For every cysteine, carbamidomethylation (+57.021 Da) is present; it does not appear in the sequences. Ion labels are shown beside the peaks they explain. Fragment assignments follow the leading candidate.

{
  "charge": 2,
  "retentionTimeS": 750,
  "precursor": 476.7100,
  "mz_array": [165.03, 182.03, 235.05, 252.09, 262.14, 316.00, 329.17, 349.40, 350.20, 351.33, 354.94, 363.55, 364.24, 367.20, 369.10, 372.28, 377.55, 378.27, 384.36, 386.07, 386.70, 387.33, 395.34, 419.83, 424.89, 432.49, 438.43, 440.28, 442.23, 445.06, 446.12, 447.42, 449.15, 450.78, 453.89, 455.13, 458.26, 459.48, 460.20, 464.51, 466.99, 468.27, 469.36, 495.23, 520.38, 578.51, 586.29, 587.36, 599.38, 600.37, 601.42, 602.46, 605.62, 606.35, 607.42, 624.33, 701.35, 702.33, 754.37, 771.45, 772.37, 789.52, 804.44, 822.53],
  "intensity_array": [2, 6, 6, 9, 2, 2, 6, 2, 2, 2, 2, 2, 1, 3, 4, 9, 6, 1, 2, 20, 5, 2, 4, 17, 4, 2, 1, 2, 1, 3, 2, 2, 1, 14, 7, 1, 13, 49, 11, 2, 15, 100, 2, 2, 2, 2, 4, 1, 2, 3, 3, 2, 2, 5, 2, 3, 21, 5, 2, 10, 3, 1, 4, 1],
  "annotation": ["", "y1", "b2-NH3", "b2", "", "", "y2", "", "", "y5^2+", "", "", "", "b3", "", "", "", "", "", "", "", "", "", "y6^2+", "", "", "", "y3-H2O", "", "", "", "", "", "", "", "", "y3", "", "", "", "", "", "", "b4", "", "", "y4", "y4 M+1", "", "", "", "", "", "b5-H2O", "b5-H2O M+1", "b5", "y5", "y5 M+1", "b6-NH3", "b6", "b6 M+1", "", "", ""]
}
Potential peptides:
- NHDKEFY (prob. 99%)
Chemical formula: C43H57N11O14
Precursor error: -3.4 ppm
Matched intensity: 28%
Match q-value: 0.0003
Source protein: Glucose starvation-inducible protein B (gsiB, P26907)
Taxon: Bacillus subtilis
Precursor neutral mass: 951.405 Da
Termini: one end was not made by the enzyme
Order taken from the database: none

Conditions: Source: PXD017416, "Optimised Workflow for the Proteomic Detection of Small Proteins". The biological source of the sample is Bacillus subtilis subsp. subtilis str. 168. The sample: strain: 168 trp+; material: cells (intracellular proteins); extract: Arg-C digest; method: LTQ Orbitrap Elite, CID. Peptides were fragmented with CID. Fragment masses are of low resolution, good to about 0.5 m/z.